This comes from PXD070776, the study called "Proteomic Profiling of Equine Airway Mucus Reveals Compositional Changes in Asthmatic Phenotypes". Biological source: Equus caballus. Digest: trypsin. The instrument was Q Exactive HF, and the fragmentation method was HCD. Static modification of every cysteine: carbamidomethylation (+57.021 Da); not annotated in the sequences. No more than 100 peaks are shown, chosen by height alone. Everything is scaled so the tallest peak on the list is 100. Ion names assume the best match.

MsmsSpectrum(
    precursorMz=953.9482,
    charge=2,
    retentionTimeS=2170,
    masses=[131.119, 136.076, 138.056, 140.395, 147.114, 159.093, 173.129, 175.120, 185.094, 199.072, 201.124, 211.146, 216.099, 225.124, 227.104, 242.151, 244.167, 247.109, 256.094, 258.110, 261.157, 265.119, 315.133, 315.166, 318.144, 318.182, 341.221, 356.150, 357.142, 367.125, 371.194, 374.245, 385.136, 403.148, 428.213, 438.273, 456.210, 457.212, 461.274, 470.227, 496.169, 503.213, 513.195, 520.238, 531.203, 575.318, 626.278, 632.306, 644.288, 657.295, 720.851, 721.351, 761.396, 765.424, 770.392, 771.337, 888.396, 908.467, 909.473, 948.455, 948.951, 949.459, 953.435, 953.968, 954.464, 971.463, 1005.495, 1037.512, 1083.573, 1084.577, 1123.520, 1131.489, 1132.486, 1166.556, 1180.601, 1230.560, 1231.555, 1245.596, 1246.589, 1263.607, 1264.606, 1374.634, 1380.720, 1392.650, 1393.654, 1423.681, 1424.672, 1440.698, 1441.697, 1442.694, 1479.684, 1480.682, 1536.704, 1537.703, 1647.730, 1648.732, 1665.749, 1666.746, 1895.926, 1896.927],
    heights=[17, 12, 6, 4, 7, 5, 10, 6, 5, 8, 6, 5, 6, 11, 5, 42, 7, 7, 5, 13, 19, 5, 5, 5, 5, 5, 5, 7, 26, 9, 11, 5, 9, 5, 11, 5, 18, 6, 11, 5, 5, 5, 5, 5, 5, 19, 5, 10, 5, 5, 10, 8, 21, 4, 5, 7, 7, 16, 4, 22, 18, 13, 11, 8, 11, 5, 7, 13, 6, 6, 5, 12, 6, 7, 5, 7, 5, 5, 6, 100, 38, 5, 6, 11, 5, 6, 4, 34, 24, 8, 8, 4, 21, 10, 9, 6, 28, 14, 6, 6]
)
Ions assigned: 147.114 y1; 261.157 y3; 374.245 y4; 461.274 y5; 575.318 y6; 761.396 y7; 908.467 y8; 1037.512 y9; 1166.556 y10; 1263.607 y11; 632.306 y11²⁺; 1392.650 y12; 1479.684 y13; 1536.704 y14; 1665.749 y15; 242.151 b2; 371.194 b3; 428.213 b4; 644.288 b6; 1245.596 y11-H2O; 1246.589 y11-NH3; 1374.634 y12-H2O; 1647.730 y15-H2O; 888.396 y16-H2O²⁺; 225.124 b2-NH3; 626.278 b6-H2O; 173.129 internal-SL-CO; 201.124 internal-SL; 227.104 internal-EP; 258.110 internal-QE; 315.133 internal-QEG; 315.166 internal-NSL; 356.150 internal-EPE; 403.148 internal-EGSE; 503.213 internal-PEEF; 159.093 Imm-W; 909.473 y8 13C; 1264.606 y11 13C; 1393.654 y12 13C; 1480.682 y13 13C; 1537.703 y14 13C; 1648.732 y15-H2O 13C; 1666.746 y15 13C
Rank 1: IQEGSEPEEFWNSLGGK
Probability correct: 0.99
Competing matches: nothing close
PTMs: none
Molecular formula: C84H123N21O30
Calculated mass: 1905.8745 Da
Mass error: +3.9 ppm
Intensity explained: 53%
Bonds covered: 14 of 16
Source protein: Scinderin (SCIN, A0A3Q2KS36)
Position in protein: 580-596
Species: Equus caballus
Precursor neutral mass: 1905.882 Da
Residues whose order the peaks leave open: I1-Q2